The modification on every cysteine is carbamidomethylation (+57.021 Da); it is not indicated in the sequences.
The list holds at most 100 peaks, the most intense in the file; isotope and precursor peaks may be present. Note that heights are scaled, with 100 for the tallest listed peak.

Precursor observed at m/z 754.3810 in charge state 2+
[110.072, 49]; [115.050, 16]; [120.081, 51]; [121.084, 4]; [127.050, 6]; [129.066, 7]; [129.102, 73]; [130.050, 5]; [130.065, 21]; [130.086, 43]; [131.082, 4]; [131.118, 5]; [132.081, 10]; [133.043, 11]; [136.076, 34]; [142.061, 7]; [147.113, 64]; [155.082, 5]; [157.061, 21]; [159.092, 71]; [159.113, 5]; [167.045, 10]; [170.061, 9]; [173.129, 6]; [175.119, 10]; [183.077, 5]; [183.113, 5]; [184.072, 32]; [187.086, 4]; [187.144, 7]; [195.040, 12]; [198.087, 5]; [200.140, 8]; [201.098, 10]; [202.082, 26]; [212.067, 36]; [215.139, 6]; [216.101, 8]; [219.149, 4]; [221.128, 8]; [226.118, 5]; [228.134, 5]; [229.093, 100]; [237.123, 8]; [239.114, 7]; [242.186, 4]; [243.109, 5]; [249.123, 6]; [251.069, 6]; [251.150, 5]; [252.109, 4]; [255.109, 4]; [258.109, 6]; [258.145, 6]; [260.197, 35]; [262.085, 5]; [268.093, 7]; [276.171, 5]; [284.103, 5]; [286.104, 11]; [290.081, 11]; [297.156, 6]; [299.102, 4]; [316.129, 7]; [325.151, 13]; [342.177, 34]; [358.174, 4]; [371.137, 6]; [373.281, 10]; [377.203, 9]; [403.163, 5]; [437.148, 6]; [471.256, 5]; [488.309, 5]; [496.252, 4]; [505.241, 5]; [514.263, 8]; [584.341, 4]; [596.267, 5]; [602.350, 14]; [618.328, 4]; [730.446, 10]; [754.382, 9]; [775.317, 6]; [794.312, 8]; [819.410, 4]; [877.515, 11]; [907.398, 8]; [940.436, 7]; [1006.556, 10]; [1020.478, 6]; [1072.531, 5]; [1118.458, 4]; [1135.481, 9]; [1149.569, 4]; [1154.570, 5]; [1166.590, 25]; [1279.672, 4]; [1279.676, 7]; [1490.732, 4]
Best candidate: NNLCEFKNDILK [0.99]
Mods: only the fixed ones | Molecular formula: C65H106N18O21S | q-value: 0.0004 | Neutral mass: 1506.747 Da | Residues the ladder does not order: none
What each peak is:
immonium F: 120.081
immonium F isotope: 121.084
y1-H2O: 129.102
y1-NH3: 130.086
immonium C(cam): 133.043
y1: 147.113
a2: 201.098
b2-NH3: 212.067
b2: 229.093
y2-H2O: 242.186
y2: 260.197
b3-NH3: 325.151
b3: 342.177
int KND: 358.174
y3: 373.281
int LCE: 403.163
int CEF: 437.148
int KNDI: 471.256
y4: 488.309
int FKND: 505.241
y5-H2O: 584.341
y5: 602.350
y6: 730.446
prec^2+: 754.382
y7: 877.515
y8: 1006.556
b9-NH3: 1118.458
b9: 1135.481
y9-NH3: 1149.569
y9: 1166.590
y10: 1279.672

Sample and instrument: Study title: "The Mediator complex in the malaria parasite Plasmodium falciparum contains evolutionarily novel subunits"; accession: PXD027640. Sample: Plasmodium falciparum 3D7. Sample conditions: strain: 3D7; genotype: PfMed31 HA-tagged; treatment: bait: PfMed31-HA. The proteins had been digested by trypsin. Acquired on Q Exactive.